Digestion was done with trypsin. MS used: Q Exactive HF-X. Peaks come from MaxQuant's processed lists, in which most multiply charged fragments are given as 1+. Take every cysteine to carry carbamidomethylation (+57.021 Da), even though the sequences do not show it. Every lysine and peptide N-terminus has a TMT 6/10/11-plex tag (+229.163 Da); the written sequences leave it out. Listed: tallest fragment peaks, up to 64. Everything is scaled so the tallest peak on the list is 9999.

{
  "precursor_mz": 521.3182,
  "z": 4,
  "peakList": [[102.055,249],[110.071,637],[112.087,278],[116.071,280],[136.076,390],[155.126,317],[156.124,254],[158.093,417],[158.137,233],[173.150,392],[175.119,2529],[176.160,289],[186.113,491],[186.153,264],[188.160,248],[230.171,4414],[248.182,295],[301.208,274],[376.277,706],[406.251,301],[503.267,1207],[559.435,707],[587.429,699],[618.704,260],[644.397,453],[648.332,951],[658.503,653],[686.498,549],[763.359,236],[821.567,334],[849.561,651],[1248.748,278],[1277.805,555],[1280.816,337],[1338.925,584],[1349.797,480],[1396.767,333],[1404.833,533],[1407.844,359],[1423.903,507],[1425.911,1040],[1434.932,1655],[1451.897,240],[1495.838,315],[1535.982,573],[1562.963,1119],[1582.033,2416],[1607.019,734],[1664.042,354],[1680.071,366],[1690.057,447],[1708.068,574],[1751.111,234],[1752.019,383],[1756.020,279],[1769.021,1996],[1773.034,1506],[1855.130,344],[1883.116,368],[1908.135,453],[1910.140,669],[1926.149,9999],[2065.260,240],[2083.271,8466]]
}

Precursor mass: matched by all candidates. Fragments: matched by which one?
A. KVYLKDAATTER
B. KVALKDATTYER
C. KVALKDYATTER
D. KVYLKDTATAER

Choice D (KVYLKDTATAER). In terms of matched b and y ions, the counts are 10 for A, 6 for B, 6 for C and 13 for D.

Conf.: high
Peak assignments: 102.055 -> immonium E, 112.087 -> immonium R-17, 136.076 -> immonium Y, 158.093 -> y1-17, 175.119 -> y1, 230.171 -> whole tag, 559.435 -> a1, 587.429 -> b1, 648.332 -> y6, 658.503 -> a2, 686.498 -> b2, 763.359 -> y7, 821.567 -> a3, 849.561 -> b3, 1396.767 -> y10, 1434.932 -> b6, 1495.838 -> y11, 1535.982 -> b7, 1607.019 -> b8, 1680.071 -> a9, 1690.057 -> b9-18, 1708.068 -> b9, 1908.135 -> b11